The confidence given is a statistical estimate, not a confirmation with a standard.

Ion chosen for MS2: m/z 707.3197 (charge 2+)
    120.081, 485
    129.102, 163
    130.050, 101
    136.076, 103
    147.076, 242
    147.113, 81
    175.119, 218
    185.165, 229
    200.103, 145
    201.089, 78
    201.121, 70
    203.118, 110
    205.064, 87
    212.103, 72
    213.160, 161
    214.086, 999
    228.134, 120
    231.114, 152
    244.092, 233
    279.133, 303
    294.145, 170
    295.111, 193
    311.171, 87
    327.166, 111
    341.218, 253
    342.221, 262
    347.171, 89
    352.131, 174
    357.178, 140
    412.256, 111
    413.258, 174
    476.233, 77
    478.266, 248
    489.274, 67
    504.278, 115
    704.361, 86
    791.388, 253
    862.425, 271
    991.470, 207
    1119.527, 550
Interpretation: FM[Oxidation]GAEASAESIER
Probability: 0.99
Calculated mass: 1412.6242 Da | Precursor mass error: +0.5 ppm | Intensity explained: 35% | Cleavages seen: 8 of 12 | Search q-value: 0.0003 | Protein: Amino acid transporter heavy chain SLC3A1 (Slc3a1, Q91WV7) | Position in protein: 379-391 | Protein's organism: Mus musculus | Neutral mass: 1412.625 Da
Peaks accounted for: immonium F 120.081, y1 175.119, b2-CH4SO 231.114, b2 295.111, b3 352.131, y4 504.278, y6 704.361, y7 791.388, y8 862.425, y9 991.470, y11 1119.527

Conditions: This one is from Mus musculus. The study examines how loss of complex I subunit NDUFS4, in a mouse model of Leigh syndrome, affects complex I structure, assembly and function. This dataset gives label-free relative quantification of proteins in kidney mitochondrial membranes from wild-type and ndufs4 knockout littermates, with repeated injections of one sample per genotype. Sample conditions: material: kidney mitochondrial membranes; genotype: Ndufs4 knockout (-/-); health: Leigh syndrome model; time: age 4-5 weeks. Protease: trypsin. Recorded with HCD fragmentation (instrument: Q Exactive HF).